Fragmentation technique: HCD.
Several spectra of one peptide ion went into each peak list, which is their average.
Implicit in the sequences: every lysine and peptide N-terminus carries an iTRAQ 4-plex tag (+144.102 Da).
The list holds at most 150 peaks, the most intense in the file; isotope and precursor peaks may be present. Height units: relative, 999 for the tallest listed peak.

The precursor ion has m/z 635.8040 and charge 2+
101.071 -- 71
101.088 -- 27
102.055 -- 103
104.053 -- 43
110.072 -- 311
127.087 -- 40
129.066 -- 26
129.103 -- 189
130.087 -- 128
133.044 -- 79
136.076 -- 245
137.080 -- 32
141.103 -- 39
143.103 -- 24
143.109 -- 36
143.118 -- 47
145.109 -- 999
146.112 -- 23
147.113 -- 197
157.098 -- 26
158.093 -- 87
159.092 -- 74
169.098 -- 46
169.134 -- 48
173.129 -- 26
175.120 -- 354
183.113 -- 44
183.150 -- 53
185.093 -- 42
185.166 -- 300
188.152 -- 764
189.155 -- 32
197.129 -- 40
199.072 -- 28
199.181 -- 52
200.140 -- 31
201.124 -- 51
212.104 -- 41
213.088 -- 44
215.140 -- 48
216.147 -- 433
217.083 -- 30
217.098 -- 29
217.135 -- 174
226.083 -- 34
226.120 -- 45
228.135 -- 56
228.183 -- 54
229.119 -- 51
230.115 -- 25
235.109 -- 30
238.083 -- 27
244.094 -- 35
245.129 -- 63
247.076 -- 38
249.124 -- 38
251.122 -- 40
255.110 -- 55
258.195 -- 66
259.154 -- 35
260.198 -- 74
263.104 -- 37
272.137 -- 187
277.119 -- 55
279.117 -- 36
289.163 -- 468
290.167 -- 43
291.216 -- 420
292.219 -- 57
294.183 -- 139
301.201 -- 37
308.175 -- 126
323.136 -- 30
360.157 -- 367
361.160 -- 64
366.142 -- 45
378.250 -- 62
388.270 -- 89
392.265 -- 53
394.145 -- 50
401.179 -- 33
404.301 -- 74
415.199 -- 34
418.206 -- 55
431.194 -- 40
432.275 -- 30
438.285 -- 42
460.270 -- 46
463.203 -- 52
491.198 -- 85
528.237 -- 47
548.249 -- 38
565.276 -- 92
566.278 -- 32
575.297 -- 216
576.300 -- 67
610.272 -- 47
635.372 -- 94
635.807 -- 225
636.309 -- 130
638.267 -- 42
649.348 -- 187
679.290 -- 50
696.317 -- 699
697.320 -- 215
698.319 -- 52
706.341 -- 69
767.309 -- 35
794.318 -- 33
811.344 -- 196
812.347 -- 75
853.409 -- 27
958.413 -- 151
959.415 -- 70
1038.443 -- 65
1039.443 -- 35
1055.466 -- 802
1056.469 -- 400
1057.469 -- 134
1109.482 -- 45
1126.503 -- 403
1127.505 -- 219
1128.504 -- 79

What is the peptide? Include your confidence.
APFDMFENR
Assignment confidence: very strong, 99%

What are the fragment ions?
145.109 cleaved tag, 1055.466 y8, 188.152 a1, 696.317 y5, 289.163 y2, 216.147 b1, 1056.469 y8 iso1, 360.157 internal-PFD, 175.120 y1, 635.807 precursor++, 575.297 b4, 697.320 y5 iso1, 811.344 y6, 272.137 y2-NH3, 217.135 internal-PF-CO, 958.413 y7, 1057.469 y8 iso2, 636.309 precursor++ iso1, 102.055 Imm-E, 565.276 y4, 158.093 y1-NH3, 491.198 internal-PFDM, 812.347 y6 iso1, 959.415 y7 iso1, 706.341 b5, 576.300 b4 iso1, 1038.443 y8-NH3, 361.160 internal-PFD iso1, 245.129 internal-PF, 418.206 y3, 277.119 internal-FE, 698.319 y5 iso2, 394.145 internal-FDM, 679.290 y5-NH3, 528.237 y8++, 460.270 b3, 104.053 Imm-M, 290.167 y2 iso1, 638.267 internal-PFDMF, 251.122 internal-MF-CO, 548.249 y4-NH3, 247.076 internal-DM, 249.124 internal-FE-CO, 263.104 internal-FD, 279.117 internal-MF, 1039.443 y8-NH3 iso1, 244.094 internal-EN, 767.309 internal-PFDMFE, 226.083 internal-EN-H2O, 794.318 y6-NH3, 401.179 y3-NH3, 189.155 a1 iso1, 566.278 y4 iso1, 235.109 internal-FD-CO, 432.275 a3, 853.409 b6, 146.112 cleaved tag iso1

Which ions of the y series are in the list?
y1, y2, y3, y4, y5, y6, y7 and y8.

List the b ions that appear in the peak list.
b1, b3, b4, b5 and b6.

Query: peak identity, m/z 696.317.
m/z 696.317 corresponds to y5, i.e. the last 5 residues (MFENR), charge 1+.